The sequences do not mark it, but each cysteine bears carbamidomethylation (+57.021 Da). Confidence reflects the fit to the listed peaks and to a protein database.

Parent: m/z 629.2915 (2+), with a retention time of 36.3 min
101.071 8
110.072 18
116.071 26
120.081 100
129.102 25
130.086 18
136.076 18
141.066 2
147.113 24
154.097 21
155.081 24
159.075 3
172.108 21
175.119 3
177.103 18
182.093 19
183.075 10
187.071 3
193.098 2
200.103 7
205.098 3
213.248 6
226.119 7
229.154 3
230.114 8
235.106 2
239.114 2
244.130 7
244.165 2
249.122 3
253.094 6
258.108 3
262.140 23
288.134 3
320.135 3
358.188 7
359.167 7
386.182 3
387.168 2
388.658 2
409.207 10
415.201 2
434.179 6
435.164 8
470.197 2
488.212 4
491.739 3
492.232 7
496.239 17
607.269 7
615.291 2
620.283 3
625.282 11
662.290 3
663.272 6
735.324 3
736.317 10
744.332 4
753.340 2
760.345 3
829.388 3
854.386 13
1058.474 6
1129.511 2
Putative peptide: QAGFTQESFDK
Estimated probability: 0.99
PTMs: none
Chemical formula: C55H80N14O20
Calculated monoisotopic mass: 1256.5673 Da
Mass error: +0.9 ppm
Share of listed intensity explained: 66%
Order not fixed by the main ion series: G3-F4
Annotation: [(120.081, "immonium F"), (129.102, "y1-H2O+"), (147.113, "y1+"), (262.140, "y2+"), (172.108, "a2+"), (182.093, "b2-H2O+"), (177.103, "internal GF-CO"), (130.086, "y1-NH3+"), (496.239, "y4+"), (854.386, "y7+"), (625.282, "y5+"), (183.075, "b2-NH3+"), (409.207, "y3+"), (736.317, "y6-NH3+"), (101.071, "a1+"), (230.114, "internal TQ"), (244.130, "y2-H2O+"), (200.103, "b2+"), (607.269, "y5-H2O+"), (1058.474, "y9+"), (488.212, "b5-NH3+"), (744.332, "b7-H2O+"), (249.122, "internal FT"), (205.098, "internal GF"), (386.182, "b4-H2O+"), (258.108, "internal QE"), (620.283, "prec-H2O++"), (735.324, "y6-H2O+"), (753.340, "y6+"), (1129.511, "y10+"), (239.114, "b3-H2O+"), (615.291, "b6-H2O+"), (387.168, "b4-NH3+"), (235.106, "internal SF")]

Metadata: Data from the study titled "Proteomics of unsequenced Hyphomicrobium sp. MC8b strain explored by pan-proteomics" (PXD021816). Organism of origin: Hyphomicrobium sp. MC8b. Sample conditions: strain: MC8b; material: cells; medium: mineral minimal medium; time: exponential phase; genome: PRJEB40967. For digestion, trypsin was used. The experiment used Q Exactive HF as its mass spectrometer.